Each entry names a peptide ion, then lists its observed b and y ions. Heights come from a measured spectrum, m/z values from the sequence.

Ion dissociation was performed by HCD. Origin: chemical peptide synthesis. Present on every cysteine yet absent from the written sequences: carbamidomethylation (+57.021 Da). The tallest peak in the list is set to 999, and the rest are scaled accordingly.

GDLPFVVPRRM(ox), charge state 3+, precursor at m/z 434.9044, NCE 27
173.056 30 b2
286.140 20 b3
337.692 10 y5^2
387.226 50 y6^2
460.760 190 y7^2
509.287 999 y8^2
565.829 110 y9^2

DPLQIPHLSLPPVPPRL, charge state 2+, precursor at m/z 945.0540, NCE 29
132.102 44 y1
213.087 111 b2
326.171 222 b3
454.230 999 b4
482.309 422 y4
567.314 533 b5
613.374 44 y11^2
661.901 89 y12^2
678.430 67 y6
718.443 44 y13^2
775.482 444 y7
801.425 22 b7
887.541 67 y16^2
914.509 89 b8
975.599 155 y9
1001.541 22 b9
1088.683 44 y10
1114.625 67 b10
1225.742 44 y11
1322.794 444 y12

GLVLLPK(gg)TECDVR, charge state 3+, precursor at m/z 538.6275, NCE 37
171.113 210 b2
175.119 90 y1
270.181 220 b3
274.187 819 y2
383.265 50 b4
389.214 30 y3
511.240 50 y7^2
549.245 90 y4
559.767 999 y8^2
616.309 70 y9^2
678.288 90 y5
779.335 360 y6
1021.473 150 y7
1118.526 290 y8
1231.610 20 y9

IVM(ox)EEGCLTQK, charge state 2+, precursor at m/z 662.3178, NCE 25
147.113 60 y1
213.160 330 b2
275.171 70 y2
360.195 230 b3
376.219 160 y3
489.238 60 b4
489.303 50 y4
556.242 999 y9^2
605.776 400 y10^2
618.280 100 b5
649.334 60 y5
706.355 390 y6
835.332 30 b7
835.398 240 y7
948.417 50 b8
964.440 460 y8
1049.464 30 b9
1111.476 679 y9
1210.544 40 y10

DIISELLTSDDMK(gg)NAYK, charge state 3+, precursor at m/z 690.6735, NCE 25
147.113 50 y1
229.118 420 b2
310.176 40 y2
342.202 90 b3
381.213 30 y3
429.234 20 b4
495.256 50 y4
593.264 30 y9^2
643.788 110 y10^2
700.330 150 y11^2
737.394 40 y5
756.872 170 y12^2
821.393 130 y13^2
864.909 779 y14^2
868.435 20 y6
921.451 999 y15^2
983.461 40 y7
1098.488 60 y8
1185.521 150 y9
1286.568 210 y10
1399.652 60 y11

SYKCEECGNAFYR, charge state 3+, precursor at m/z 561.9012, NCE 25
175.119 320 y1
251.103 360 b2
338.182 400 y2
379.198 90 b3
399.160 170 b6^2
444.195 270 y7^2
479.176 130 b7^2
485.251 659 y3
539.228 100 b4
556.288 979 y4
600.226 350 b10^2
668.271 220 b5
670.331 460 y5
717.300 999 y11^2
727.352 949 y6
797.313 250 b6
887.383 390 y7
957.344 130 b7
1014.366 90 b8

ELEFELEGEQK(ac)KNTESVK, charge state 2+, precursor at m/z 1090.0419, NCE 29
147.113 210 y1
243.134 490 b2
246.181 220 y2
333.213 430 y3
372.177 669 b3
462.256 70 y4
519.245 340 b4
563.304 220 y5
645.338 70 y11^2
648.288 430 b5
677.346 500 y6
761.372 240 b6
766.402 240 y13^2
805.441 410 y7
830.923 150 y14^2
890.414 160 b7
904.457 450 y15^2
968.979 230 y16^2
975.547 220 y8
1025.521 80 y17^2
1076.478 60 b9
1103.605 310 y9
1232.648 100 y10
1289.670 999 y11
1418.712 380 y12
1531.796 330 y13
1660.839 160 y14

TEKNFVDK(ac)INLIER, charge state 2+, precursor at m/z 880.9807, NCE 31
175.119 260 y1
231.098 70 b2
304.162 100 y2
417.246 180 y3
473.235 330 b4
530.330 80 y4
620.304 200 b5
644.373 300 y5
719.372 60 b6
757.457 290 y6
765.936 549 y12^2
834.399 70 b7
927.562 629 y7
1042.589 999 y8
1117.589 80 b9
1141.658 849 y9
1288.726 739 y10
1402.769 849 y11
1530.864 60 y12

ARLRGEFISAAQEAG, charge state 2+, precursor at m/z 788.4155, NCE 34
147.076 125 y2
472.277 62 b8^2
515.793 187 b9^2
551.312 250 b10^2
586.830 250 b11^2
650.860 624 b12^2
715.381 999 b13^2
750.900 187 b14^2
1172.653 62 b11

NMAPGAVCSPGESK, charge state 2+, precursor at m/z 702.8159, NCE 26
234.145 30 y2
246.091 539 b2
317.128 440 b3
517.262 60 y5
542.239 20 b6
544.756 869 y11^2
580.274 310 y12^2
604.294 40 y6
641.308 20 b7
764.324 100 y7
863.393 70 y8
934.430 30 y9
991.451 60 y10
1088.504 999 y11
1159.541 110 y12

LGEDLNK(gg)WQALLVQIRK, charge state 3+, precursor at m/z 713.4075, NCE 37
147.113 110 y1
171.113 270 b2
300.155 100 b3
303.214 120 y2
322.216 60 y5^2
378.758 40 y6^2
415.182 210 b4
416.298 140 y3
528.266 60 b5
544.357 569 y4
635.315 40 b10^2
642.309 80 b6
643.425 879 y5
756.509 969 y6
869.593 599 y7
884.447 120 b7
940.630 999 y8
1013.066 50 y16^2
1068.689 569 y9
1070.526 40 b8
1254.768 330 y10
1269.622 50 b10

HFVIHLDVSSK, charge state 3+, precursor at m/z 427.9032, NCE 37
147.113 400 y1
234.145 440 y2
285.135 999 b2
317.677 490 b5^2
321.177 509 y3
374.219 50 b6^2
384.203 889 b3
393.211 140 y7^2
420.245 260 y4
431.732 889 b7^2
481.266 20 b8^2
497.287 949 b4
535.272 250 y5
634.346 190 b5
648.356 210 y6
785.415 80 y7
862.457 40 b7